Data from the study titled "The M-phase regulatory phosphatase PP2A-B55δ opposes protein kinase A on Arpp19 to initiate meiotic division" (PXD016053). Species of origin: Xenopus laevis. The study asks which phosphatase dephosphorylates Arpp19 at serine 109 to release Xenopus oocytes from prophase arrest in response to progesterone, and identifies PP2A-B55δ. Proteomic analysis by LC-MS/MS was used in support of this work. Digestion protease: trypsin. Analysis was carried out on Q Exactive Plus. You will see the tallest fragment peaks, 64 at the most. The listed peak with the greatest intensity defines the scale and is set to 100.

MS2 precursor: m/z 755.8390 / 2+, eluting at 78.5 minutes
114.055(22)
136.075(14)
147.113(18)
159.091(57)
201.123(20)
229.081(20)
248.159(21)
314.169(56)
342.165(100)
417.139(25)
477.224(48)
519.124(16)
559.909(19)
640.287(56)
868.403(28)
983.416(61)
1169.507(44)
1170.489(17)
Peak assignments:
  147.113 y1 +K
  248.159 y2 +T
  477.224 y4 +ND
  640.287 y5 +Y
  868.403 y7 +DI
  1169.507 y9 +WD
  114.055 b1 +(ac)-A
  229.081 b2 +D
  342.165 b3 +L
  314.169 a3
  417.139 internal-WDD
  136.075 immonium Y
  159.091 immonium W
Shortlist:
* (ac)-ADLWDDIYNDTK | 99%
Modified residues: acetylation on the N-terminus | Chemical formula: C67H95N15O25 | Calculated monoisotopic mass: 1509.6624 Da | Precursor error: +0.7 ppm | Explained intensity: 79% | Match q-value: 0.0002 | Stretches of unproven order: W4-D5, D6-I7, N9-D10